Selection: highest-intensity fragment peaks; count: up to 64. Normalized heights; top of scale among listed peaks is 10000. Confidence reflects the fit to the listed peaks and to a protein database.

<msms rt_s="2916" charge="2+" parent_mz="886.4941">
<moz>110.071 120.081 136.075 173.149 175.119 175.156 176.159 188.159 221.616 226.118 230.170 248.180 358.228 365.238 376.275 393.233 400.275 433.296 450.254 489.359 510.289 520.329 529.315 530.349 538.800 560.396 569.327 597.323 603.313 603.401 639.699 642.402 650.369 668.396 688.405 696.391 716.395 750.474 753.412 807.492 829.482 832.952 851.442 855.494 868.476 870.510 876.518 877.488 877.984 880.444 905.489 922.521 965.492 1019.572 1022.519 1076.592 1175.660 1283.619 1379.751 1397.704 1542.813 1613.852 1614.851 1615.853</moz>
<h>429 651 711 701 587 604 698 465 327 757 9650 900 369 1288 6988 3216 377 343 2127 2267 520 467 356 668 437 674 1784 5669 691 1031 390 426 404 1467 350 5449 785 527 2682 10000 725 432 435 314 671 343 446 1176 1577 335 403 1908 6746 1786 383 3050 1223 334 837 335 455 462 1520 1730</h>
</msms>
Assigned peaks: y1 +K(tmt) = 376.275; y2 +L = 489.359; y3 +N = 603.401; y4 +F = 750.474; y5 +G = 807.492; y6 +N(deam) = 922.521; y7 +P = 1019.572; y7^2 = 510.289; y8 +G = 1076.592; y8^2 = 538.800; y9 +V = 1175.660; y11 +GF = 1379.751; b1 +(tmt)-Y = 393.233; b2 +G = 450.254; b3 +F = 597.323; b4 +V = 696.391; b5 +G = 753.412; b7 +PN(deam) = 965.492; b8 +G = 1022.519; b10 +FN = 1283.619; y6-17 = 905.489; a1 = 365.238; a3 = 569.327; a4 = 668.396; prec-18^2 = 877.488; prec-17^2 = 877.984; immonium F = 120.081; immonium Y = 136.075; intact tag = 230.170
Proposed peptides:
- (tmt)-YGFVGPN(deam)GFNLK(tmt)	99%
Modifications: a TMT 6/10/11-plex tag on the N-terminus, deamidation on N7 and a TMT 6/10/11-plex tag on K12 | Monoisotopic mass: 1770.9711 Da | Precursor error: +1.5 ppm | Share of listed intensity explained: 79% | Backbone bonds with an ion: 11 of 11 | Precursor neutral mass: 1770.974 Da

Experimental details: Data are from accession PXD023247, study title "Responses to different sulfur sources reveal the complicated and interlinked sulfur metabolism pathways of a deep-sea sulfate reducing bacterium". Organism: Oceanidesulfovibrio marinus. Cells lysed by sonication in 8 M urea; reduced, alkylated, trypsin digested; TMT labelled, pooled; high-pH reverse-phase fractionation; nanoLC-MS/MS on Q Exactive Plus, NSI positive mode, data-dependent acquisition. Protease: trypsin. Recorded with HCD fragmentation (instrument: Q Exactive Plus).